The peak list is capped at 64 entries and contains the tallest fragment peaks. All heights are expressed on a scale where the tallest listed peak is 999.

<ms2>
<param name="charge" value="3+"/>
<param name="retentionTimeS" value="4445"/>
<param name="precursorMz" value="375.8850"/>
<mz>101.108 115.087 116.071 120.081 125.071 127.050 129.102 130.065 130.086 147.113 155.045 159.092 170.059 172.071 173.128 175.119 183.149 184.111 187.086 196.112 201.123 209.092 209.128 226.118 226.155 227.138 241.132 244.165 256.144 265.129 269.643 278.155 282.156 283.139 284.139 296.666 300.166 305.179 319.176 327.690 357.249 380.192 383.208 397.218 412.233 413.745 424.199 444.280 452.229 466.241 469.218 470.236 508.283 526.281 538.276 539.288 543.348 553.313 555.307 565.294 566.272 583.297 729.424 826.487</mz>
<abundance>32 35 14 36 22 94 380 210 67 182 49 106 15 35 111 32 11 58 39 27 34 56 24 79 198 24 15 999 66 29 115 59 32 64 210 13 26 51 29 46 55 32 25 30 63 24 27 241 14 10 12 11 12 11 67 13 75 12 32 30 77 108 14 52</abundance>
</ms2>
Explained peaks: y1 +K = 147.113, y2 +P = 244.165, y3 +L = 357.249, y4 +S = 444.280, y5 +V = 543.348, y6 +W = 729.424, y7 +P = 826.487, y7^2 = 413.745, b2 +GN = 172.071, b3 +K = 300.166, b4 +P = 397.218, b5 +W = 583.297, y1-H2O = 129.102, y1-NH3 = 130.086, y2-H2O = 226.155, y2-NH3 = 227.138, b2-NH3 = 155.045, b3-H2O = 282.156, b3-NH3 = 283.139, b4-NH3 = 380.192, b5-NH3 = 566.272, internal-SL-CO = 173.128, internal-SL = 201.123, internal-PW-CO = 256.144, internal-PW = 284.139, internal-PWV = 383.208, internal-KPW = 412.233, internal-PWVS = 470.236, immonium K = 101.108, immonium W = 159.092
Best hit: GNKPWVSLPK
Certainty: almost certain
Alternatives: none
Modified residues: none | Elemental formula: C53H84N14O13 | Theoretical neutral mass: 1124.6342 Da | Precursor error: -0.9 ppm | Explained intensity: 72% | Backbone bonds with an ion: 8 of 9

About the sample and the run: Digestion enzyme: trypsin. These spectra were measured on Q Exactive.